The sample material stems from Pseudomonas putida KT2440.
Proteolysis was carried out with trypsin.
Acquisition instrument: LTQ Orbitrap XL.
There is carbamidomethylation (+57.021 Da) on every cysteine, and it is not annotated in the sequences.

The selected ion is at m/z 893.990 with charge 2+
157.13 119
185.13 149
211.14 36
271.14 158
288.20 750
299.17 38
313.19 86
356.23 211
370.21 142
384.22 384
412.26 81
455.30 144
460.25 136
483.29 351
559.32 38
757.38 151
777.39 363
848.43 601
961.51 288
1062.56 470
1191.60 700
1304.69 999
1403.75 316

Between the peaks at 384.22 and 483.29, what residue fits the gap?
The spacing of 99.07 matches valine (V), whose residue mass is 99.07.

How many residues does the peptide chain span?
Its length is 18 residues.

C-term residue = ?
Arginine [R].

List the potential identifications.
ALAGAVLETLASMVGDLR, probability 99%

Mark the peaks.
157.13  a2
185.13  b2
288.20  y2
299.17  int. AGAV
313.19  b4
356.23  a5
384.22  b5
455.30  a6
460.25  y4
483.29  b6
559.32  y5
777.39  y7
848.43  y8
961.51  y9
1062.56  y10
1191.60  y11
1304.69  y12
1403.75  y13

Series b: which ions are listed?
b2, b4, b5 and b6.

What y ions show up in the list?
y2, y4, y5, y7, y8, y9, y10, y11, y12 and y13.

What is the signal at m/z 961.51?
mz=961.51; ion=y9; description=the last 9 residues (LASMVGDLR), charge 1+